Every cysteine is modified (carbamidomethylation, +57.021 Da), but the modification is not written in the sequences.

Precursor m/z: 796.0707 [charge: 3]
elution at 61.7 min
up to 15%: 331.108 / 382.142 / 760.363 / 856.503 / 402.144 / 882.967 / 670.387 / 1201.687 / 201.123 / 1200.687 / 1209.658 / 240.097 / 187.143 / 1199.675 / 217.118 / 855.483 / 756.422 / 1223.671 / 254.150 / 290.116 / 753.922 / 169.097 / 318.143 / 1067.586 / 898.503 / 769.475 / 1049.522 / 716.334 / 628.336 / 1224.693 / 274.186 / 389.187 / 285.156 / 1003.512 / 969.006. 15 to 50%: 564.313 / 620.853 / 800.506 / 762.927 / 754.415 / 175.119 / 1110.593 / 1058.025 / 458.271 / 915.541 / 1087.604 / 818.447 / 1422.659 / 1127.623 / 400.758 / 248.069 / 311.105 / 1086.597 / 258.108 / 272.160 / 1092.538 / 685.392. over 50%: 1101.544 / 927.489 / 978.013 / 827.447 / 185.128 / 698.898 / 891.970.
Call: ALSCTAEEQGVLPDDLSGVIRR
Match confidence: secure
Mods: only the fixed ones
Elemental formula: C99H168N30O36S
Mass error: -2.3 ppm
Protein match: Guanine nucleotide-binding protein G(i) subunit alpha-2 (GNAI2, P04899)
Residues: 109-130
Precursor neutral mass: 2385.190 Da
Residues whose order the peaks leave open: A1-L2, P13-D14, L16-R21
Labelled peaks:
175.12	y1
185.13	b2
201.12	int LS
240.10	int EQ-H2O
248.07	int SC
254.15	b3-H2O
258.11	int EQ
272.16	b3
285.16	int QGV
400.76	y7++
458.27	y8++
564.31	y10++
620.85	y11++
670.39	y12++
698.90	y13++
753.92	y14-H2O++
754.42	y14-NH3++
762.93	y14++
800.51	y7
818.45	y15-H2O++
827.45	y15++
882.97	y16-H2O++
891.97	y16++
898.50	y8-NH3
915.54	y8
927.49	y17++
969.01	y18-H2O++
978.01	y18++
1049.52	y19-NH3++
1058.03	y19++
1092.54	y20-H2O++
1101.54	y20++
1110.59	y10-NH3
1127.62	y10
1223.67	y11-NH3

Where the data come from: Sample origin: Homo sapiens. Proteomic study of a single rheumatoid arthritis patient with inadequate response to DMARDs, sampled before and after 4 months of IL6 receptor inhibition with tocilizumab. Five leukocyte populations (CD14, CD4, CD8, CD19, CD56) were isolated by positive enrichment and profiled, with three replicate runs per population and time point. Experimental condition: clinical group: rheumatoid arthritis; material: CD4+ T cells; treatment: tocilizumab; time: 4 months; method: LC-MS/MS Q Exactive. Fragmented by HCD.